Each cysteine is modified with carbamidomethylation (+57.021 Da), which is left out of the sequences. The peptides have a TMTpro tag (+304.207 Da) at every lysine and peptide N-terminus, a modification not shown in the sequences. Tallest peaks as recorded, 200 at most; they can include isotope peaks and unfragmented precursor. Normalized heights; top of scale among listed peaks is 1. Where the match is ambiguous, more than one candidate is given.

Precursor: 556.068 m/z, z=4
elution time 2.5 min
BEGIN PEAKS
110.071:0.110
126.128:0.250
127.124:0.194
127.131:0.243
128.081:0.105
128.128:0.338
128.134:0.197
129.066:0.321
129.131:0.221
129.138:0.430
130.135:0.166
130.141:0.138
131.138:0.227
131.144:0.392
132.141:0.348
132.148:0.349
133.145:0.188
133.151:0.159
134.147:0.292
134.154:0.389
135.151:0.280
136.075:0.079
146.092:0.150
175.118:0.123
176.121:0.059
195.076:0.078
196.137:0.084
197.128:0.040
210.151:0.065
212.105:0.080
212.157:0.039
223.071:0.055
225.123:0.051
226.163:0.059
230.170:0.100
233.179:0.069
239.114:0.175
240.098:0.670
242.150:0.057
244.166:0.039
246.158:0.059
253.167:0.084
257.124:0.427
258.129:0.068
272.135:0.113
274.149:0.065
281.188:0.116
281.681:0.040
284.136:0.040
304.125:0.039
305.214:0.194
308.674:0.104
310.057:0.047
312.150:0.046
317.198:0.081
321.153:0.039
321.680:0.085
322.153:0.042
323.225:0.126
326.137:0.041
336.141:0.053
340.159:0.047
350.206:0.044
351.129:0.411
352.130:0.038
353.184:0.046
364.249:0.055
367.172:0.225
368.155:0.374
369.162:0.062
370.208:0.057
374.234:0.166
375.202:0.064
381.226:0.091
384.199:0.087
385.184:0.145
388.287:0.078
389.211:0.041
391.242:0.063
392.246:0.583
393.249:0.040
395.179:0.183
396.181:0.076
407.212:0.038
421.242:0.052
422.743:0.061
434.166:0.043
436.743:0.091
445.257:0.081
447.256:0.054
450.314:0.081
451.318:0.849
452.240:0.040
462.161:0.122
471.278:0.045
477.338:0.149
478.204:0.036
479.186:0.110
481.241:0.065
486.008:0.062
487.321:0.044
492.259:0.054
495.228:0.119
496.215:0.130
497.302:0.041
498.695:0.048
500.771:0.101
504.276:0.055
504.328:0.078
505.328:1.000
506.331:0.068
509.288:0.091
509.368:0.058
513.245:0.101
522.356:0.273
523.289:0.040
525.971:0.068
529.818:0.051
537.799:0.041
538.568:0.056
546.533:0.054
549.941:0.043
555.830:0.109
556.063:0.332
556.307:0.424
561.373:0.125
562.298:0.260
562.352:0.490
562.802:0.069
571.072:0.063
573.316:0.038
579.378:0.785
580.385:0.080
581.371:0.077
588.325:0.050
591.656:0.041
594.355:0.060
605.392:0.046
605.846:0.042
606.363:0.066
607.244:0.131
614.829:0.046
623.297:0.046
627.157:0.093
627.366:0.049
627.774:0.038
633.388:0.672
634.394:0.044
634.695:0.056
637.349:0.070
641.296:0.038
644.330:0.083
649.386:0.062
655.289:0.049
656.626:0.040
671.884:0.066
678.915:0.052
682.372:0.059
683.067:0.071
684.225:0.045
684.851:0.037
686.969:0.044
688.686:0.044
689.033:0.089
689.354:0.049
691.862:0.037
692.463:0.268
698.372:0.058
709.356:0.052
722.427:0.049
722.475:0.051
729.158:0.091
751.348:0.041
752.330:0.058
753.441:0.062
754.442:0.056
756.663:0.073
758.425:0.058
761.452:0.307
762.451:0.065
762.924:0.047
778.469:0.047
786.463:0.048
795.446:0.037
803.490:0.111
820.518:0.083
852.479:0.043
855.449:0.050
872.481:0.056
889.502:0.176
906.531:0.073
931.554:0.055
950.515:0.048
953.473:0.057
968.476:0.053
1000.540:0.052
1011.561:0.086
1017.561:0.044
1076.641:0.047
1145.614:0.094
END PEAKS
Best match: SLQQQQQQQQLQK [99%]
Modifications: only the fixed ones
Molecular formula: C82[13C]14H163N25[15N]4O30
Calculated monoisotopic mass: 2220.2472 Da
Source protein: Misshapen-like kinase 1 (MINK1, Q8N4C8)
Organism: Homo sapiens
Residues whose order the peaks leave open: none
Fragment assignments:
  505.33 b2
  451.32 y1
  579.38 y2
  633.39 b3
  392.25 b1
  562.35 y2-17
  129.14 reporter ion
  131.14 reporter ion
  134.15 reporter ion
  132.15 reporter ion
  132.14 reporter ion
  128.13 reporter ion
  761.45 b4
  134.15 reporter ion
  135.15 reporter ion
  692.46 y3
  126.13 reporter ion
  127.13 reporter ion
  131.14 reporter ion
  129.13 reporter ion
  128.13 reporter ion
  305.21 whole tag
  127.12 reporter ion
  133.15 reporter ion
  889.50 b5
  130.14 reporter ion
  133.15 reporter ion
  477.34 a2
  385.18 internal QQQ
  130.14 reporter ion
  803.49 y4-17
  1145.61 b7
  820.52 y4
  580.39 y2 13C
  506.33 b2 13C
  762.45 b4 13C
  226.16 y1^2
  370.21 internal LQQ
  872.48 b5-17
  931.55 y5-17
  364.25 a1
  1000.54 b6-17
  1076.64 y6
  605.39 a3
  487.32 b2-18
  634.39 b3 13C
  1017.56 b6
  393.25 b1 13C
  281.68 y2-17^2

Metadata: The sample was sourced from Homo sapiens. The protease used was trypsin. The spectra come from Orbitrap Astral, and fragmentation was by HCD.